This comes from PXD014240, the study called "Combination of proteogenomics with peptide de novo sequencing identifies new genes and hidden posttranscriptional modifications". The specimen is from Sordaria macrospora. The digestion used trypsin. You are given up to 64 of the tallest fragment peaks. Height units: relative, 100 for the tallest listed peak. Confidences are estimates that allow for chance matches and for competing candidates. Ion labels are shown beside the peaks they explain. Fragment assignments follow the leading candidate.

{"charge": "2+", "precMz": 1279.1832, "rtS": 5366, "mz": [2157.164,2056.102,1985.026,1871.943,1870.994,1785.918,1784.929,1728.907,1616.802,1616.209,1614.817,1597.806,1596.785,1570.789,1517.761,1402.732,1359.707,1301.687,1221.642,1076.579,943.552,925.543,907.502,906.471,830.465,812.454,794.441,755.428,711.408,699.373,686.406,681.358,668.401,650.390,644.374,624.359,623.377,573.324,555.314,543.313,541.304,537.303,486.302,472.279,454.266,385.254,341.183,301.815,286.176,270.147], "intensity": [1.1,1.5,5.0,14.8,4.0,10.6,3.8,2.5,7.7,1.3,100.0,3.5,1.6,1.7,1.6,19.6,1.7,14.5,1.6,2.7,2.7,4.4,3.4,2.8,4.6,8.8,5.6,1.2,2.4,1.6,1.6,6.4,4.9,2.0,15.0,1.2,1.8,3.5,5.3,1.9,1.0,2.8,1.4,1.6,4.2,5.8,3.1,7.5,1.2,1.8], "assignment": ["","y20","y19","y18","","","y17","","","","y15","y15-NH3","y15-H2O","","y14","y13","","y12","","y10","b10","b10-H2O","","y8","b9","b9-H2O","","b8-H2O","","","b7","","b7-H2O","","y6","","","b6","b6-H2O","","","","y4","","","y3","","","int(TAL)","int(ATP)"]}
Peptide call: LTSVTALSGIPDTPQGIFDSATPIR
Assignment confidence: 99%
Mods: none | Elemental formula: C113H185N29O38 | Intensity explained: 75% | From protein: UDP-glucose:glycoprotein glucosyltransferase (SMACR_03536, A0A8S9A3Y6) | Protein positions: 863-887 | Taxon: Sordaria macrospora | Neutral mass: 2556.352 Da